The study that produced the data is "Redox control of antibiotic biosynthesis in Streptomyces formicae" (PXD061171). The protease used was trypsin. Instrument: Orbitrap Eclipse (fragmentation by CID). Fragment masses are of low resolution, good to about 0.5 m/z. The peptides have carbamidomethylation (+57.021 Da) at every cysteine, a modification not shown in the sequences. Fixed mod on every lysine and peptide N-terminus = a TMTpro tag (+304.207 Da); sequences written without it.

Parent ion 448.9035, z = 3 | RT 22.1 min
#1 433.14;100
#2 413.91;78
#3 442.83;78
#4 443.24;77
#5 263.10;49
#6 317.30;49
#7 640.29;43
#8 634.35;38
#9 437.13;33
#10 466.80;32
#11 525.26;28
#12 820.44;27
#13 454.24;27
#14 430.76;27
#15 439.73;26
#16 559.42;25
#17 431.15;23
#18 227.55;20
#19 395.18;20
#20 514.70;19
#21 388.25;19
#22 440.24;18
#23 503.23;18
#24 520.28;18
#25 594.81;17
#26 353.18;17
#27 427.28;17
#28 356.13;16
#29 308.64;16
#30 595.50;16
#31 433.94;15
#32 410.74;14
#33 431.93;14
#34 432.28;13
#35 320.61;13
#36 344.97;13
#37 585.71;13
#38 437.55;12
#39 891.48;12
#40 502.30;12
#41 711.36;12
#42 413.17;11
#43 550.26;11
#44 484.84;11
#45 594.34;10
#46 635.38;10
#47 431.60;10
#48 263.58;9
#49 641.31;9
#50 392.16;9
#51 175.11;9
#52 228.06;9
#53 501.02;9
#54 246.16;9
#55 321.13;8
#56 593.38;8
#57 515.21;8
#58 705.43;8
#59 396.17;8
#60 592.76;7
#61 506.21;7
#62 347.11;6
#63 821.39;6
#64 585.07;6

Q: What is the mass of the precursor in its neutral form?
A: Using (m/z − 1.00728) × 3, the mass is 1343.689 Da.

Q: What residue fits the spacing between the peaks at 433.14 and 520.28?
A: The separation is 87.14, consistent with serine (S) at residue mass 87.03.

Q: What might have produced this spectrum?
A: GASNADAHAAR [confident]

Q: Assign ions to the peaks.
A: 175.11 -> y1 | 246.16 -> y2 | 263.10 -> y5(2+) | 317.30 -> y3 | 320.61 -> y6(2+) | 347.11 -> y7-H2O(2+) | 353.18 -> b5(2+) | 356.13 -> y7(2+) | 410.74 -> b6(2+) | 413.17 -> y8(2+) | 433.14 -> b2 | 437.13 -> b7-H2O(2+) or y4-NH3 | 442.83 -> parent-H2O(3+) | 454.24 -> y4 | 502.30 -> b3-H2O | 514.70 -> b8(2+) | 520.28 -> b3 | 525.26 -> y5 | 550.26 -> b9(2+) | 585.71 -> b10(2+) | 634.35 -> b4 | 635.38 -> b4 M+1 | 640.29 -> y6 | 641.31 -> y6 M+1 | 705.43 -> b5 | 711.36 -> y7 | 820.44 -> b6 | 821.39 -> b6 M+1 | 891.48 -> b7

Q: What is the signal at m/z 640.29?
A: m/z 640.29, ion y6, the last 6 residues (DAHAAR), charge 1+.

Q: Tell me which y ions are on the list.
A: y1, y2, y3, y4, y5, y6, y7 and y8.

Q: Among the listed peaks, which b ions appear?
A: b2, b3, b4, b5, b6, b7, b8, b9 and b10.

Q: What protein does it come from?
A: Phosphoglycerate mutase family (KY5_2358c, A0A291Q780), residues 185 to 195.